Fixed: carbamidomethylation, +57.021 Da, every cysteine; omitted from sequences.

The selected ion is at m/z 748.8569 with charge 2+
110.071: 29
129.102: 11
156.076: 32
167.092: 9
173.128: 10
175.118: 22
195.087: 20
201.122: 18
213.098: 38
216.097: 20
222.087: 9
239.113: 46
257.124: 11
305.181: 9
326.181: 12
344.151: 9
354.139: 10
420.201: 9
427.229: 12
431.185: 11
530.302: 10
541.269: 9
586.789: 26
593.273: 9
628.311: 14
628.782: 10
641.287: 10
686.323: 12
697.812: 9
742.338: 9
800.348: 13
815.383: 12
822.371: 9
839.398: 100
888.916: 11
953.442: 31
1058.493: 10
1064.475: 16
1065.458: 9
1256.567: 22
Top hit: ISSQQNPNSNTLGH (firm, 99%)
Modified residues: none
Chemical formula: C60H97N21O24
Explained intensity: 60%
From protein: Condensin-2 complex subunit D3 (NCAPD3, P42695)
Protein positions: 744-757
Organism: Homo sapiens
Neutral mass: 1495.699 Da
What each peak is: 110.071 (Imm-H), 156.076 (y1), 173.128 (a2), 195.087 (y2-H2O), 201.122 (b2), 213.098 (y2), 216.097 (internal SQ), 257.124 (internal QQ), 326.181 (y3), 420.201 (y8++), 427.229 (y4), 431.185 (internal SSQQ), 541.269 (y5), 628.311 (y6), 641.287 (b6-NH3), 742.338 (y7), 822.371 (y8-NH3), 839.398 (y8), 953.442 (y9), 1064.475 (y10-NH3)

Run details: The biological source of the sample is Homo sapiens. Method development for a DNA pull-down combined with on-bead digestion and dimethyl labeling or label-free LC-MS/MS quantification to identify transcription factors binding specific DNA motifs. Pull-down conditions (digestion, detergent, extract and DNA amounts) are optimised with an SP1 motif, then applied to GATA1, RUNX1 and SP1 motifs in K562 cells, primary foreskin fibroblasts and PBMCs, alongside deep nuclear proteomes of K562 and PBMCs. Sample conditions: strain: K562; treatment: none (nuclear proteome); extract: nuclear extract, FASP digest; method: label-free, SAX fractionation; fraction: SAX pH 11. Spectra were acquired by HCD fragmentation.